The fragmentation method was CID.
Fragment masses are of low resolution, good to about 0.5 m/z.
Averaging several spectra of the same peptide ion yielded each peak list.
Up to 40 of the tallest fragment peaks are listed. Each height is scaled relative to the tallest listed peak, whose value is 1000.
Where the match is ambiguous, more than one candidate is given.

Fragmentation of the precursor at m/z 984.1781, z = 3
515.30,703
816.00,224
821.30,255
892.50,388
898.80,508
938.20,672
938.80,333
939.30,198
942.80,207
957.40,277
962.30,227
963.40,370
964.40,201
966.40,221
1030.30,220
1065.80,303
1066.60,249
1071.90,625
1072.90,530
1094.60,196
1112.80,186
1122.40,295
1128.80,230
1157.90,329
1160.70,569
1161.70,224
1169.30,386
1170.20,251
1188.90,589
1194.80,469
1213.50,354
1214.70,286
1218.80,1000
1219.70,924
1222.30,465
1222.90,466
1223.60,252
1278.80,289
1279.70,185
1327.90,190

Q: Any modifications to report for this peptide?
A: No, nothing to report.

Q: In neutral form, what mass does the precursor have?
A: In daltons, 2949.512, from (m/z − 1.00728) × 3.

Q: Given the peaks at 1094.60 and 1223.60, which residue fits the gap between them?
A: Taking the difference yields 129.00, in agreement with glutamate (E), residue mass 129.04.

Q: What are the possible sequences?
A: AADHLEALAAIEDFFLEHETLVPSLAK
Chance of being right: 0.99
Also possible: -

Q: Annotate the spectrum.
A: 1218.80 b22++ | 515.30 y5 | 938.20 y16++ | 898.80 y24+++ | 1222.30 y22++ | 1169.30 b21++ | 963.40 b10 | 1157.90 y21++ | 1065.80 y19++ | 1122.40 y20++ | 1278.80 y23++ | 957.40 y9 | 821.30 b8 | 1223.60 y11 | 816.00 y14++ | 1030.30 y18++ | 964.40 b10 isotope | 1094.60 y10 | 1112.80 b20++

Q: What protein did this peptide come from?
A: Translation initiation factor eIF2B subunit epsilon (Eif2b5, Q64350), residues 634 to 660.

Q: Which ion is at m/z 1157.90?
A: What appears at m/z 1157.90 is y21++, namely the last 21 residues (ALAAIEDFFLEHETLVPSLAK), charge 2+.